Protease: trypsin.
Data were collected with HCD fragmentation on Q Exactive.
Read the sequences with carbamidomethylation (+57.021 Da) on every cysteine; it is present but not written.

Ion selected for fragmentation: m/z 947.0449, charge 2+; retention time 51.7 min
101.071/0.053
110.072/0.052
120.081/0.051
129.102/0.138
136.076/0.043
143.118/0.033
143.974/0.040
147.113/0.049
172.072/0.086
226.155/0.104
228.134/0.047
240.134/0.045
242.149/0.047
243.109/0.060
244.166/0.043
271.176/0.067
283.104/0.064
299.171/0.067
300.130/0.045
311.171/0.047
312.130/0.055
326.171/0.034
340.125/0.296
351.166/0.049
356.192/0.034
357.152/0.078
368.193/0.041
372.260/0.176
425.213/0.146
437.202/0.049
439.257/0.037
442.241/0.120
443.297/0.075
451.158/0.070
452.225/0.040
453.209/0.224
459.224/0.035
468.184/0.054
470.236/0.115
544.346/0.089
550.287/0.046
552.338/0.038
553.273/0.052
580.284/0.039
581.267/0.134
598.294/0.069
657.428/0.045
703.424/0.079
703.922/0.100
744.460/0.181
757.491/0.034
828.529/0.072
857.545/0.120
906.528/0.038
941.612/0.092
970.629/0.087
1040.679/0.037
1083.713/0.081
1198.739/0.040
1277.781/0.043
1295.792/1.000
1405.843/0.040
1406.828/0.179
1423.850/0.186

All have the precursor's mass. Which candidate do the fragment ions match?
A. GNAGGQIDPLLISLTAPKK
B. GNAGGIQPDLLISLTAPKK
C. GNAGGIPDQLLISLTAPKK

B = GNAGGIQPDLLISLTAPKK.

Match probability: 98%
What each peak is: 1295.792 [y12]; 340.125 [b5-NH3]; 453.209 [b6-NH3]; 1423.850 [y13]; 744.460 [y7]; 1406.828 [y13-NH3]; 372.260 [y3]; 129.102 [y1-H2O]; 581.267 [b7-NH3]; 857.545 [y8]; 442.241 [a6]; 470.236 [b6]; 226.155 [int(PK)]; 703.922 [y13-NH3++]; 544.346 [y5]; 970.629 [y9]; 172.072 [b2]; 1083.713 [y10]; 703.424 [y13-H2O++]; 357.152 [b5]; 443.297 [y4]; 598.294 [b7]; 299.171 [int(GIQ)]; 283.104 [b4-NH3]; 243.109 [b3]; 101.071 [immonium Q]; 147.113 [y1]; 242.149 [int(IQ)]; 228.134 [int(GGI)]; 300.130 [b4]; 657.428 [y6]; 1277.781 [y12-H2O]; 1198.739 [y11]; 1405.843 [y13-H2O]; 452.225 [b6-H2O]; 580.284 [b7-H2O]; 552.338 [int(PDLLI)]; 439.257 [int(PDLL)]; 356.192 [int(GGIQ)]; 326.171 [int(PDL)]